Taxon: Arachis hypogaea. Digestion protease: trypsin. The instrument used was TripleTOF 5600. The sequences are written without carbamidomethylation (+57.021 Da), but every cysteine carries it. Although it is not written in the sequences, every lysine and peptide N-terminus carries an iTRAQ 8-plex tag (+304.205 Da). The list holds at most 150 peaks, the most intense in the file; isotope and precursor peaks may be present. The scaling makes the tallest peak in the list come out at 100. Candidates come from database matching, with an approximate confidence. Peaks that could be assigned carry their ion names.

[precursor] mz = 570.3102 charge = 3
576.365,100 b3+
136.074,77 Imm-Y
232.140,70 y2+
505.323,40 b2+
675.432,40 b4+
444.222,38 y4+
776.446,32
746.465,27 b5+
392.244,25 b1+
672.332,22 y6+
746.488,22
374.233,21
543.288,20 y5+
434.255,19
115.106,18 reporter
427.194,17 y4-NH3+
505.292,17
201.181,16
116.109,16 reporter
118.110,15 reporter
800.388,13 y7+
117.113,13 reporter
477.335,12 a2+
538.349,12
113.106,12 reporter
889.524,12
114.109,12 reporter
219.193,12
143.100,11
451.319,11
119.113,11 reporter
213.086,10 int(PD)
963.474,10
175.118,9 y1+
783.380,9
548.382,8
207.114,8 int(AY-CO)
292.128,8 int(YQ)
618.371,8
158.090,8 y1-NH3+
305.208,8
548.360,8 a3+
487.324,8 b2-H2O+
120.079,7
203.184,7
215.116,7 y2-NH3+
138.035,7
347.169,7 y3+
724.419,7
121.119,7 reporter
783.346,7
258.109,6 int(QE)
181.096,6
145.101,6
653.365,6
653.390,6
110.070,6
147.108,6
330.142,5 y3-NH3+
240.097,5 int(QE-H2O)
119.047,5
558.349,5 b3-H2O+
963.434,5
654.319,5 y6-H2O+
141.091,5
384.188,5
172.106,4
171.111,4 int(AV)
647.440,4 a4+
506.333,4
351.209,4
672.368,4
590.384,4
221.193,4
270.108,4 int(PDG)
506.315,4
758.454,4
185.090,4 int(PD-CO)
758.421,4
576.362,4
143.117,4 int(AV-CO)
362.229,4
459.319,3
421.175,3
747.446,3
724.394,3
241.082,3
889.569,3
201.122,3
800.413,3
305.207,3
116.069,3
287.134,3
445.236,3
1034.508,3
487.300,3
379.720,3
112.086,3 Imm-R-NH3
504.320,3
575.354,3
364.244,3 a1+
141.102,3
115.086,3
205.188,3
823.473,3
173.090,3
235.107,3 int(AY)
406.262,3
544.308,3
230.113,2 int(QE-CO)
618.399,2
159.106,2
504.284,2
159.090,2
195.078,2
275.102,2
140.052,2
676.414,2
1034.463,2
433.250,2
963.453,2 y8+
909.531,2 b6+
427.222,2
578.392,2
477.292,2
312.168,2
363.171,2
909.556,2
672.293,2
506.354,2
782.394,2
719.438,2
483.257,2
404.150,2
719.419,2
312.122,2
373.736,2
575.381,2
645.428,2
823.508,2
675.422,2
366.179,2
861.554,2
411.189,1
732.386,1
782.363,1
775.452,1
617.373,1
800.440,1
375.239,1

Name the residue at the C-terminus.
The residue is arginine (R).

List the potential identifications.
SLAVAYQEVPDGR
Reliability: 0.99